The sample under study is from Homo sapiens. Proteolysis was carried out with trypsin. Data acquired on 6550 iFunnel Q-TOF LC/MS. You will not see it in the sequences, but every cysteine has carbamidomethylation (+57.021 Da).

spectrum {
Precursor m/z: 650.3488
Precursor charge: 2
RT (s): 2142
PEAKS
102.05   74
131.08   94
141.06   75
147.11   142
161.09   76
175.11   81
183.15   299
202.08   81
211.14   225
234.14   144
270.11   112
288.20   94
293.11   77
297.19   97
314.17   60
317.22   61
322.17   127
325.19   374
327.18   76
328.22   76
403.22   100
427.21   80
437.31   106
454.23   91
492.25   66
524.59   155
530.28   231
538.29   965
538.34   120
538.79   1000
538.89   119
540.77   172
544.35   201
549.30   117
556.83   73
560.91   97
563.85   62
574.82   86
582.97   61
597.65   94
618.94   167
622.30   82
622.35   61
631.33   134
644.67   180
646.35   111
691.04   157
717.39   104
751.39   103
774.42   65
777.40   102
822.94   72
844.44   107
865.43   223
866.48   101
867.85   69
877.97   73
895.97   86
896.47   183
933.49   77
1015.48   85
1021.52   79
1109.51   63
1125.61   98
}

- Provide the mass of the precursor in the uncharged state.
  The expression (m/z − 1.00728) × 2 evaluates to 1298.683 Da.

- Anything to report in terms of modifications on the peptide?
  Yep: cyclisation to pyroglutamate on the N-terminus.

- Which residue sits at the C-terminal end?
  Lysine (K)

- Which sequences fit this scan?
  #1 [Gln->pyro-Glu]-QIPLNEQFLSK (confident, 99%)

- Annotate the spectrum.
  imm E at 102.05 | y2 at 234.14 | b3 at 322.17 | y9^2+ at 538.29 | y9^2+ isotope at 538.79 | b5 at 549.30 | y5 at 622.35 | y6 at 751.39 | y7 at 865.43

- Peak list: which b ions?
  b3 and b5.

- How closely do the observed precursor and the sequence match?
  We calculate m/z 650.3508, so the error is -3.1 ppm.